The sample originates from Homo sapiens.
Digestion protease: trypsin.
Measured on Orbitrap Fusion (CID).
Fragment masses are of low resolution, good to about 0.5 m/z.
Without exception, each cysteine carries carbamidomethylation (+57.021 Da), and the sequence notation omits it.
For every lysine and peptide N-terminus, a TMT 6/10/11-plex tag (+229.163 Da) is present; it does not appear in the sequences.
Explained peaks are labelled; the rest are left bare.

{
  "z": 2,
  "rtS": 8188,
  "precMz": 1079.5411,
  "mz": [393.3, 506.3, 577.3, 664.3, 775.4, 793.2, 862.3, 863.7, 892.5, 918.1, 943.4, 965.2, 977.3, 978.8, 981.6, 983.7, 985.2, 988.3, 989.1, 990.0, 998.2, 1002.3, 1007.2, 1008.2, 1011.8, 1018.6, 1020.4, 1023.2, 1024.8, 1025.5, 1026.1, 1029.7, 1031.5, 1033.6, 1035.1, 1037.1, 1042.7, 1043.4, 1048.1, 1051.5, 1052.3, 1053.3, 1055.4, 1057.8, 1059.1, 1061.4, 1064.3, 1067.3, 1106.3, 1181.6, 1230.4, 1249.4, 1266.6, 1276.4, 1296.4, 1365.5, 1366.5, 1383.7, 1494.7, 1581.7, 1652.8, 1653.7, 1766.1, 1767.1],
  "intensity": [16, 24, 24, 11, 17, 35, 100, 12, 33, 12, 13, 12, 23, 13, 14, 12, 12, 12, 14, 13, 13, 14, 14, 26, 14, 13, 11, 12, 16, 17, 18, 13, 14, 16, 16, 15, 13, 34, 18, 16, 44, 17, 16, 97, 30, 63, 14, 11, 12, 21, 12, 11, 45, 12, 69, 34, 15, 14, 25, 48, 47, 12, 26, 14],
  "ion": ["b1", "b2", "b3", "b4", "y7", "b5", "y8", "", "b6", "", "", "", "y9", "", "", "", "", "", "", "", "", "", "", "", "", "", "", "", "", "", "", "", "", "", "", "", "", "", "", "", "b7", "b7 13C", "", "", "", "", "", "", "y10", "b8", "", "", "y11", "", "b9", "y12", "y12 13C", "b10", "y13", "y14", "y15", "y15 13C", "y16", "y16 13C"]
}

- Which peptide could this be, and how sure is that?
  * YIASEVCEDSITVGMVR | 99%

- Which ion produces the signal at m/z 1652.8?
  For m/z 1652.8, the assignment is y15: the last 15 residues (ASEVCEDSITVGMVR), charge 1+.